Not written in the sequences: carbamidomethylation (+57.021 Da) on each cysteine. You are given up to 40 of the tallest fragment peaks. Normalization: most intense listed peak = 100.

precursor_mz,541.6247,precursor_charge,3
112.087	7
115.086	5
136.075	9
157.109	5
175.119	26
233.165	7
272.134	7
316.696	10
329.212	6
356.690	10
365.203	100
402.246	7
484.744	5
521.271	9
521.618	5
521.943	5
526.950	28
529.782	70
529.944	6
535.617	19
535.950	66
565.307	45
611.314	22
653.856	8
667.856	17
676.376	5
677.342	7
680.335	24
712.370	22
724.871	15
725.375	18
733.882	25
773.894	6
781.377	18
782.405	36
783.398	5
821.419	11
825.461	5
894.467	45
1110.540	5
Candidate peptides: {"RLSRTDLTDYLNR": "99%"}
Modified residues: none; Formula: C68H115N23O23; Theoretical neutral mass: 1621.8536 Da; Bonds covered: 10 of 12; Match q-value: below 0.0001; Source protein: Cytochrome b-c1 complex subunit 1, mitochondrial (Uqcrc1, Q9CZ13); Location: 210-222; Residues the ladder does not order: S3-R4, T5-D6
Interpreted peaks:
112.087	7 "Imm-R-NH3"
115.086	5 "unassigned"
136.075	9 "Imm-Y"
157.109	5 "y1-H2O"
175.119	26 "y1"
233.165	7 "unassigned"
272.134	7 "y2-NH3"
316.696	10 "unassigned"
329.212	6 "unassigned"
356.690	10 "b6-NH3++"
365.203	100 "b6++"
402.246	7 "y3"
484.744	5 "unassigned"
521.271	9 "b9-NH3++"
521.618	5 "unassigned"
521.943	5 "unassigned"
526.950	28 "unassigned"
529.782	70 "b9++"
529.944	6 "unassigned"
535.617	19 "parent-H2O+++"
535.950	66 "parent-NH3+++"
565.307	45 "y4"
611.314	22 "b10++"
653.856	8 "unassigned"
667.856	17 "b11++"
676.376	5 "unassigned"
677.342	7 "y11++"
680.335	24 "y5"
712.370	22 "b6-NH3"
724.871	15 "b12++"
725.375	18 "y12-NH3++"
733.882	25 "y12++"
773.894	6 "unassigned"
781.377	18 "y6"
782.405	36 "unassigned"
783.398	5 "unassigned"
821.419	11 "unassigned"
825.461	5 "b7-NH3"
894.467	45 "y7"
1110.540	5 "y9"

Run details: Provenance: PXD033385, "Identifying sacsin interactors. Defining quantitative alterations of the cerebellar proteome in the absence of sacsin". The study's record names Homo sapiens and Mus musculus. Recorded for this sample: strain: C57BL/6; material: cerebellum; genotype: wild type; extract: whole tissue lysate (8 M urea); method: Orbitrap Exploris 480. Protease: trypsin. For these spectra the fragmentation method was HCD.